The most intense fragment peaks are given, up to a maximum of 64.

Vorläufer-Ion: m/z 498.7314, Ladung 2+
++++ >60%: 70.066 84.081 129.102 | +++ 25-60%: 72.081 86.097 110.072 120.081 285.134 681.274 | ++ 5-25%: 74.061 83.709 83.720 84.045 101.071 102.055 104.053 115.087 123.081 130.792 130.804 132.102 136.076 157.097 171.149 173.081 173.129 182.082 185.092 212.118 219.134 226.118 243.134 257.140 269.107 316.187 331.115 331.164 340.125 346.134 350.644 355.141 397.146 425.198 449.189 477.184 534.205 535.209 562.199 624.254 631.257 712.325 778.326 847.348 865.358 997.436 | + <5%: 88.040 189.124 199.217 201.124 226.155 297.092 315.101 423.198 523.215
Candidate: FHSHDGPSL
Reliability: 0.99
Other contenders: none in contention
PTMs: none | Calculated mass: 995.4461 Da | Error: +2.2 ppm | Intensity explained: 49% | Backbone bonds with an ion: 6 of 8 | Source protein: Zinc transporter 7 (SLC30A7, Q8NEW0) | Residues: 215-223 | Species: Homo sapiens
Ions assigned:
imm P: 70.066
imm L/I: 86.097
imm D: 88.040
imm H: 110.072
imm F: 120.081
y1: 132.102
internal PS-CO: 157.097
internal PS: 185.092
y2-H2O: 201.124
y2: 219.134
a2: 257.140
b2: 285.134
y3: 316.187
internal SHD: 340.125
internal SHDG: 397.146
y8 2+: 425.198
internal HSHD: 477.184
b5: 624.254
b6: 681.274
y7: 712.325
b7: 778.326
b8-H2O: 847.348
b8: 865.358

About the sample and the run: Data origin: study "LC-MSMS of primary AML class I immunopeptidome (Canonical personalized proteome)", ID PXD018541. Taxon: Homo sapiens. Experimental condition: material: leukemic blasts; clinical group: acute myeloid leukemia; extract: MHC class I peptides. The experiment did not involve protease digestion of the sample. Tandem mass spectra were obtained on Q Exactive HF.